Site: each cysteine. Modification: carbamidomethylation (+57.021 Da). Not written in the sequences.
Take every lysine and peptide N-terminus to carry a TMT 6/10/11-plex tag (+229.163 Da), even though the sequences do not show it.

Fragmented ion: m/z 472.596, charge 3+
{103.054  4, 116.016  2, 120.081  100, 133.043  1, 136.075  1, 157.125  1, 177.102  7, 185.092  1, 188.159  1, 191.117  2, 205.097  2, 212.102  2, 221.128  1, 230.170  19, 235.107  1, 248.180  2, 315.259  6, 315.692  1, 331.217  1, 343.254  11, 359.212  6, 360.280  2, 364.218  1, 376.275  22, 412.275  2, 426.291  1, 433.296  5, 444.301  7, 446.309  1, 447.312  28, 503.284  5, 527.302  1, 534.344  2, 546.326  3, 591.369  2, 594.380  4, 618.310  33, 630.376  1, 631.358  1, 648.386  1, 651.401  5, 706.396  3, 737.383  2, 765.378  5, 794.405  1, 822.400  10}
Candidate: ICDFGFAK
P(correct): 60%
Other candidates: LCDFGFAK, probability 40%
Observed mass: 1414.766 Da
Fragment matches for the first candidate:
m/z 120.081: Imm-F
m/z 133.043: Imm-C(cam)
m/z 177.102: int(FG-28)
m/z 205.097: int(FG)
m/z 230.170: whole tag
m/z 315.259: a(1)
m/z 343.254: b(1)
m/z 376.275: y(1)
m/z 447.312: y(2)
m/z 503.284: b(2)
m/z 594.380: y(3)
m/z 618.310: b(3)
m/z 651.401: y(4)
m/z 737.383: a(4)
m/z 765.378: b(4)
m/z 794.405: a(5)
m/z 822.400: b(5)
Probable co-eluting peptide: LTFDTTFSPNTGK, 4+, precursor 472.51. Ions: y(2) 433.296, b(2) 444.301, y(3) 534.344, b(3) 591.369, y(4) 648.386, b(4) 706.396

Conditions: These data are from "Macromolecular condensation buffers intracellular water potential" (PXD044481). The sample under study is from Mus musculus. Cleaved with trypsin. Note that the data were acquired on Q Exactive with HCD fragmentation.